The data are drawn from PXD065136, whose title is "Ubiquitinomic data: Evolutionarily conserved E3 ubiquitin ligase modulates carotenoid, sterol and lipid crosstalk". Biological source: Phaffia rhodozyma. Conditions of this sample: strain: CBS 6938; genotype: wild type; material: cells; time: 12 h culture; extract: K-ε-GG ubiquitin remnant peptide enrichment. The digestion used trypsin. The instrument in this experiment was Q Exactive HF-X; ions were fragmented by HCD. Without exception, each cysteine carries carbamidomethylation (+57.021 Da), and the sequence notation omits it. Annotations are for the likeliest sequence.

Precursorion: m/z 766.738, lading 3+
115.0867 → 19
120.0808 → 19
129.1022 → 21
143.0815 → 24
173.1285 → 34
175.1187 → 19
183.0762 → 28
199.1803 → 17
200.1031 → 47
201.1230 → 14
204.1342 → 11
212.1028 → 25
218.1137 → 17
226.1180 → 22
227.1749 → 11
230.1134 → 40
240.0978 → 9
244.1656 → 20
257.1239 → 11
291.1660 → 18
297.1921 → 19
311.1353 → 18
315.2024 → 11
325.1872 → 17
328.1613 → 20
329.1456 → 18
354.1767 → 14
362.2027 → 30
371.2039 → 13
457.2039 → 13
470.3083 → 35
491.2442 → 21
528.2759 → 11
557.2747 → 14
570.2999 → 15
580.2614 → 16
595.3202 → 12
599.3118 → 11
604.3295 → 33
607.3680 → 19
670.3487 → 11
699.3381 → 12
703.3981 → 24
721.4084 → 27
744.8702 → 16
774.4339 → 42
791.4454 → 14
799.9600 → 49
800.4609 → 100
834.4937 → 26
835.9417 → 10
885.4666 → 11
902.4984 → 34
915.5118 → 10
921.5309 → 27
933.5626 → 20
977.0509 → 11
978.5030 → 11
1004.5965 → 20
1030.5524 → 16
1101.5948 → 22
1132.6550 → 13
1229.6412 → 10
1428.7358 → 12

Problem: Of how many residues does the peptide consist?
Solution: Number of residues: 22.

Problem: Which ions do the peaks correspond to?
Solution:
m/z 115.0867: a2
m/z 129.1022: y1-H2O
m/z 143.0815: b2
m/z 204.1342: y2
m/z 212.1028: b3-H2O
m/z 230.1134: b3
m/z 291.1660: y3
m/z 325.1872: b4-H2O
m/z 328.1613: int(AQQ)
m/z 362.2027: y4
m/z 491.2442: y5
m/z 528.2759: int(GDLK[GG])
m/z 570.2999: int(K[GG]AQQ)
m/z 599.3118: b11 2+
m/z 604.3295: y6
m/z 670.3487: y13-H2O 2+
m/z 703.3981: y7
m/z 774.4339: y8
m/z 835.9417: y15 2+
m/z 885.4666: y9-NH3
m/z 902.4984: y9
m/z 978.5030: y18 2+
m/z 1030.5524: y10
m/z 1101.5948: y11
m/z 1229.6412: y12
m/z 1428.7358: y14

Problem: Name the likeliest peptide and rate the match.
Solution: AASIGDLK[GG]AQQAQQAVLEASGK (99%)

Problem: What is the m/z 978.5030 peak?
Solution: At m/z 978.5030: y18 2+, corresponding to the last 18 residues (GDLKAQQAQQAVLEASGK), charge 2+.

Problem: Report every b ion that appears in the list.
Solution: b2, b3 and b11.